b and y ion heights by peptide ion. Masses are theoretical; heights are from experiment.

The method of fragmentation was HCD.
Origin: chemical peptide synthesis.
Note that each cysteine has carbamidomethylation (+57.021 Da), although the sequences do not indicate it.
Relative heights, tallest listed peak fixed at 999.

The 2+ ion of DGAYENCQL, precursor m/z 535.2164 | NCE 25
132.102	459	y_1
173.056	506	b_2
244.093	999	b_3
260.160	329	y_2
407.156	515	b_4
420.191	168	y_3
534.234	99	y_4
536.199	317	b_5
938.331	130	b_8

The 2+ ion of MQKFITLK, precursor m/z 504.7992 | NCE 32
147.113	404	y_1
260.106	392	b_2
260.197	169	y_2
361.245	290	y_3
375.204	6	b_6²⁺
375.250	40	y_6²⁺
388.201	46	b_3
439.279	86	y_7²⁺
474.329	170	y_4
535.270	99	b_4
621.397	561	y_5
648.354	56	b_5
749.492	999	y_6
862.486	39	b_7
877.551	229	y_7

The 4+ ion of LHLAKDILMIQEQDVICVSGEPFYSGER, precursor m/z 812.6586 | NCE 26
175.119	52	y_1
218.139	15	b_4²⁺
251.150	113	b_2
361.183	57	y_3
364.234	42	b_3
379.677	16	y_6²⁺
428.203	582	y_7²⁺
435.271	21	b_4
448.215	126	y_4
452.784	19	b_8²⁺
511.953	15	b_13³⁺
518.305	66	b_9²⁺
550.296	38	b_14³⁺
564.751	22	y_10²⁺
574.847	61	b_10²⁺
583.319	53	b_15³⁺
611.278	176	y_5
638.876	72	b_11²⁺
674.357	23	b_17³⁺
678.393	17	b_6
694.301	25	y_12²⁺
703.397	45	b_12²⁺
758.347	99	y_6
767.427	45	b_13²⁺
798.412	27	b_21³⁺
824.940	309	b_14²⁺
855.400	999	y_7
874.474	270	b_15²⁺
904.561	62	b_8
931.016	122	b_16²⁺
984.442	81	y_8
1011.032	78	b_17²⁺
1035.602	66	b_9
1041.464	246	y_9
1060.566	32	b_18²⁺
1128.496	259	y_10
1148.686	76	b_10
1227.564	76	y_11
1276.745	25	b_11
1387.595	56	y_12
1405.787	19	b_12

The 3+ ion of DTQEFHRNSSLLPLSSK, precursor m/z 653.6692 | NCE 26
147.113	278	y_1
217.082	204	b_2
234.145	242	y_2
266.160	32	y_5²⁺
321.177	243	y_3
345.140	126	b_3
434.261	28	y_4
457.709	183	b_7²⁺
474.183	206	b_4
514.731	193	b_8²⁺
531.314	805	y_5
558.247	214	b_9²⁺
601.349	562	y_11²⁺
601.763	216	b_10²⁺
644.398	222	y_6
658.305	476	b_11²⁺
669.878	627	y_12²⁺
714.847	732	b_12²⁺
743.412	772	y_13²⁺
757.482	182	y_7
758.310	121	b_6
763.373	83	b_13²⁺
807.934	999	y_14²⁺
819.915	157	b_14²⁺
844.514	147	y_8
863.431	277	b_15²⁺
871.963	718	y_15²⁺
906.947	100	b_16²⁺
931.546	83	y_9
1045.589	81	y_10
1428.687	86	b_12

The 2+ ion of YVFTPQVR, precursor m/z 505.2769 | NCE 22
175.119	7	y_1
250.153	24	y_4²⁺
263.139	404	b_2
274.187	3	y_2
300.677	3	y_5²⁺
374.211	44	y_6²⁺
402.246	4	y_3
410.207	51	b_3
423.745	9	y_7²⁺
499.299	230	y_4
511.255	45	b_4
600.346	160	y_5
736.366	1	b_6
747.415	999	y_6
835.435	1	b_7
846.483	35	y_7

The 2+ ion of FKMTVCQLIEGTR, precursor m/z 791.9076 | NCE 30
175.119	112	y_1
276.167	535	y_2
276.171	535	b_2
333.188	232	y_3
407.211	241	b_3
462.231	215	y_4
508.259	94	b_4
575.315	146	y_5
607.327	114	b_5
688.399	138	y_6
718.373	255	y_12²⁺
767.358	50	b_6
816.457	219	y_7
895.416	45	b_7
976.488	859	y_8
1008.501	45	b_8
1075.556	403	y_9
1121.585	38	b_9
1176.604	805	y_10
1307.645	999	y_11
1307.649	999	b_11

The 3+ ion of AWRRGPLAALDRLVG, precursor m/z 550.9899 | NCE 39
175.108	164	y_2
285.667	146	b_4²⁺
314.177	130	b_5²⁺
444.293	365	y_4
490.283	165	b_9²⁺
546.825	182	b_10²⁺
559.320	267	y_5
604.338	999	b_11²⁺
619.372	185	y_12²⁺
672.404	263	y_6
743.441	600	y_7
814.478	386	y_8
927.562	125	y_9
1081.636	112	y_11

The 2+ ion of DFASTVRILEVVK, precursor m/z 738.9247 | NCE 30
147.113	955	y_1
246.181	870	y_2
263.103	402	b_2
334.140	235	b_3
345.250	402	y_3
389.198	34	b_7²⁺
421.172	51	b_4
445.740	46	b_8²⁺
474.292	183	y_4
502.282	108	b_9²⁺
528.842	33	y_9²⁺
566.803	447	b_10²⁺
572.358	95	y_10²⁺
587.376	67	y_5
607.877	214	y_11²⁺
616.338	190	b_11²⁺
621.288	18	b_6
665.872	24	b_12²⁺
681.411	999	y_12²⁺
700.460	51	y_6
777.389	72	b_7
856.561	73	y_7
890.473	111	b_8
955.630	59	y_8
1003.557	219	b_9
1056.678	78	y_9
1132.600	971	b_10
1143.710	143	y_10
1214.747	120	y_11
1231.668	908	b_11
1330.737	526	b_12

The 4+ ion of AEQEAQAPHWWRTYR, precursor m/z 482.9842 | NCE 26
175.119	12	y_1
201.087	426	b_2
329.146	129	b_3
368.854	27	y_7³⁺
391.209	50	y_5²⁺
401.205	87	y_8³⁺
424.884	164	y_9³⁺
458.188	37	b_4
467.571	51	y_10³⁺
484.248	134	y_6²⁺
491.250	324	y_11³⁺
534.264	132	y_12³⁺
552.778	86	y_7²⁺
576.950	122	y_13³⁺
601.304	999	y_8²⁺
636.823	677	y_9²⁺
700.852	247	y_10²⁺
736.371	400	y_11²⁺
800.892	119	y_12²⁺

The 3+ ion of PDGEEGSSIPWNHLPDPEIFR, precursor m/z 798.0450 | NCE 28
175.119	53	y_1
213.087	188	b_2
270.108	77	b_3
399.151	172	b_4
435.271	28	y_3
437.227	20	y_7²⁺
493.769	47	y_8²⁺
528.194	122	b_5
562.298	55	y_9²⁺
585.215	23	b_6
619.320	41	y_10²⁺
661.367	700	y_5
672.247	29	b_7
703.802	395	b_13²⁺
759.279	42	b_8
760.344	381	b_14²⁺
760.886	637	y_12²⁺
817.428	49	y_13²⁺
860.944	46	y_14²⁺
866.384	154	b_16²⁺
872.363	145	b_9
873.446	999	y_7
904.460	65	y_15²⁺
932.971	175	y_16²⁺
986.531	213	y_8
997.492	120	y_17²⁺
1062.013	34	y_18²⁺
1090.524	133	y_19²⁺
1123.589	65	y_9
1148.037	97	y_20²⁺
1237.632	31	y_10
1269.538	54	b_12
1520.765	43	y_12